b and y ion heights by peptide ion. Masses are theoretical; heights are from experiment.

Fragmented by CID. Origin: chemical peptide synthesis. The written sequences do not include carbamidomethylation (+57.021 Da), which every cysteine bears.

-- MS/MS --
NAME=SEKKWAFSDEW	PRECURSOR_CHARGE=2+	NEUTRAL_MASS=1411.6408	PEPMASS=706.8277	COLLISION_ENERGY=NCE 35
#mass/charge|RelativeIntensity [%]|annotation
205.097|4|y1
217.082|4|b2
334.140|11|y2
345.177|5|b3
439.232|1|b7++
449.167|4|y3
473.272|15|b4
482.748|5|b8++
534.743|1|y8++
536.199|11|y4
540.261|30|b9++
598.790|100|y9++
604.783|75|b10++
659.351|31|b5
663.312|4|y10++
683.267|35|y5
730.388|31|b6
754.304|11|y6
877.457|49|b7
940.384|17|y7
964.489|15|b8
1068.479|23|y8
1079.516|54|b9
1196.573|7|y9
1208.558|17|b10

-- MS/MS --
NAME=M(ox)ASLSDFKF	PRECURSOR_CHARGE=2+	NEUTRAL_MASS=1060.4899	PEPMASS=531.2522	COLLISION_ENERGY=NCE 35
#mass/charge|RelativeIntensity [%]|annotation
166.086|19|y1
219.080|58|b2
278.642|1|y4++
294.181|36|y2
306.112|19|b3
378.700|3|y6++
419.196|12|b4
422.216|1|y7++
441.250|100|y3
448.713|46|b8++
457.735|9|y8++
506.228|9|b5
556.277|29|y4
621.255|61|b6
643.309|72|y5
756.393|52|y6
768.323|52|b7
843.425|97|y7
896.418|38|b8
914.462|9|y8

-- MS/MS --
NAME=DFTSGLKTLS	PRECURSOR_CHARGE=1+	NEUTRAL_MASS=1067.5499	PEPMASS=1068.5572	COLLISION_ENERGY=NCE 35
#mass/charge|RelativeIntensity [%]|annotation
364.150|1|b3
448.277|11|y4
451.182|1|b4
508.204|5|b5
561.361|3|y5
618.382|5|y6
621.288|35|b6
705.414|7|y7
749.383|12|b7
806.462|10|y8
850.430|65|b8
953.530|30|y9
963.515|100|b9

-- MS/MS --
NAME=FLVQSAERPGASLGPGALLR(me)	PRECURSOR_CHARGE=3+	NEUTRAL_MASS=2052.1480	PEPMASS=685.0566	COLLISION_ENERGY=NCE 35
#mass/charge|RelativeIntensity [%]|annotation
261.160|21|b2
302.219|1|y2
320.711|13|y6++
349.221|5|y7++
360.228|10|b3
405.763|2|y8++
415.303|3|y3
449.279|1|y9++
466.253|6|b8++
486.340|2|y4
488.287|7|b4
543.361|5|y5
561.835|32|y12++
575.319|6|b5
578.809|11|b11++
622.325|11|b12++
639.886|8|y13++
640.414|54|y6
646.356|8|b6
678.867|4|b13++
697.436|48|y7
704.407|42|y14++
707.378|48|b14++
739.926|42|y15++
755.904|2|b15++
775.398|5|b7
783.442|47|y16++
784.415|59|b16++
810.520|8|y8
819.934|4|b17++
847.471|100|y17++
876.476|2|b18++
897.552|99|y9
931.500|13|b8
953.547|1|y19++
1122.663|6|y12
1156.611|2|b11
1356.727|2|b13
1413.749|3|b14

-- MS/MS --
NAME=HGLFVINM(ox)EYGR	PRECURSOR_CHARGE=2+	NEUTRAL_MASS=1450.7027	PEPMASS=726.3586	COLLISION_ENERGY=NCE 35
#mass/charge|RelativeIntensity [%]|annotation
308.172|27|b3
395.204|23|y3
455.240|41|b4
524.246|9|y4
554.309|64|b5
639.303|9|b11++
657.829|5|y11++
667.393|45|b6
671.282|9|y5
781.436|9|b7
785.325|68|y6
898.409|100|y7
997.477|82|y8
1057.514|14|b9
1144.546|95|y9
1220.577|9|b10
1257.630|50|y10
1314.651|45|y11

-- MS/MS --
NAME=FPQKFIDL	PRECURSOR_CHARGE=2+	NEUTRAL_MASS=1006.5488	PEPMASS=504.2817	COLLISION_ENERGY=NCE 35
#mass/charge|RelativeIntensity [%]|annotation
245.128|6|b2
247.129|16|y2
360.213|1|y3
373.187|16|b3
381.221|2|b6++
382.221|5|y6++
430.747|100|y7++
438.734|48|b7++
635.376|8|y5
648.350|3|b5
761.434|26|b6
763.435|20|y6
860.488|5|y7
876.461|11|b7

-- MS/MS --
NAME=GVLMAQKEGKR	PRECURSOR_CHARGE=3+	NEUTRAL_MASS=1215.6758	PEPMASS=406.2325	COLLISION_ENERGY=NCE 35
#mass/charge|RelativeIntensity [%]|annotation
157.097|4|b2
270.181|3|b3
360.235|1|y3
364.710|1|b7++
373.219|1|y6++
474.258|32|y8++
489.278|2|y4
521.789|2|b10++
530.800|100|y9++
617.373|1|y5

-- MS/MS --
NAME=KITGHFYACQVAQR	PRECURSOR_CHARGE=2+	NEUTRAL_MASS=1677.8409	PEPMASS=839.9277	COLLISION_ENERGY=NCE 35
#mass/charge|RelativeIntensity [%]|annotation
303.178|2|y2
343.234|2|b3
374.215|12|y3
400.255|2|b4
424.227|1|b7++
473.283|7|y4
537.314|20|b5
539.761|6|b9++
571.774|1|y9++
601.342|10|y5
603.790|1|b10++
640.304|24|y10++
653.324|1|b11++
668.814|10|y11++
684.383|21|b6
688.843|2|b12++
719.338|47|y12++
752.872|5|b13++
761.372|31|y6
775.880|58|y13++
832.409|43|y7
847.446|4|b7
918.483|10|b8
995.473|100|y8
1078.514|7|b9
1142.541|88|y9
1206.572|5|b10
1279.600|19|y10
1305.641|11|b11
1336.621|19|y11
1376.678|8|b12
1437.669|12|y12
1504.737|9|b13

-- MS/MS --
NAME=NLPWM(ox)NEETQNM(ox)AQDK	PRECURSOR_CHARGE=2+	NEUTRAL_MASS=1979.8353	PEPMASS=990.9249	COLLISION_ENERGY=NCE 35
#mass/charge|RelativeIntensity [%]|annotation
461.235|1|y4
658.302|1|b5
722.314|4|y6
850.372|2|y7
877.361|100|y14++
901.387|1|b7
933.904|3|y15++
951.420|5|y8
1080.463|3|y9
1209.505|2|y10
1259.536|1|b10
1323.548|4|y11
1470.583|2|y12
1753.716|1|y14

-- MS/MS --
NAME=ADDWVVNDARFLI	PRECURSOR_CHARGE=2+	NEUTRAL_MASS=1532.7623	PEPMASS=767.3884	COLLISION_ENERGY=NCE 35
#mass/charge|RelativeIntensity [%]|annotation
245.186|2|y2
392.254|5|y3
488.178|4|b4
523.803|1|y9++
548.355|7|y4
571.765|27|b10++
587.246|11|b5
616.843|5|y10++
619.393|7|y5
645.299|61|b11++
674.356|2|y11++
686.314|6|b6
701.841|100|b12++
731.870|21|y12++
734.420|4|y6
848.462|10|y7
915.384|4|b8
947.531|15|y8
986.421|4|b9
1046.599|5|y9
1142.522|19|b10
1289.591|22|b11
1402.675|3|b12

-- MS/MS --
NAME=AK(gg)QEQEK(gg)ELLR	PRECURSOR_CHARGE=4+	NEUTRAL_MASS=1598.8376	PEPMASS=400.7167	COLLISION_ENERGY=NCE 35
#mass/charge|RelativeIntensity [%]|annotation
157.595|11|b2++
175.119|41|y1
201.147|14|y3++
221.624|7|b3++
258.161|10|y5+++
265.668|2|y4++
286.145|19|b4++
288.203|76|y2
301.175|3|y6+++
314.182|35|b2
343.861|6|y7+++
350.175|39|b5++
357.512|73|b7+++
386.737|100|y5++
414.696|13|b6++
429.561|84|y9+++
438.221|23|b9+++
442.241|51|b3
451.259|34|y6++
475.916|3|b10+++
510.274|18|y10+++
515.288|70|y7++
530.330|53|y4
535.765|20|b7++
571.283|25|b4
579.809|30|y8++
600.286|30|b8++
643.839|16|y9++
656.828|7|b9++
699.342|4|b5
828.385|1|b6

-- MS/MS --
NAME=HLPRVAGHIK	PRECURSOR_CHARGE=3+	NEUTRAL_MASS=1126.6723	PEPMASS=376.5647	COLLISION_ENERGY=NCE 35
#mass/charge|RelativeIntensity [%]|annotation
130.602|9|y2++
147.113|14|y1
251.150|47|b2
252.656|12|b4++
260.197|16|y2
348.203|3|b3
366.219|3|b7++
434.749|100|b8++
439.272|83|y8++
491.291|52|b9++
495.814|45|y9++
624.383|2|y6
731.431|9|b7
868.490|5|b8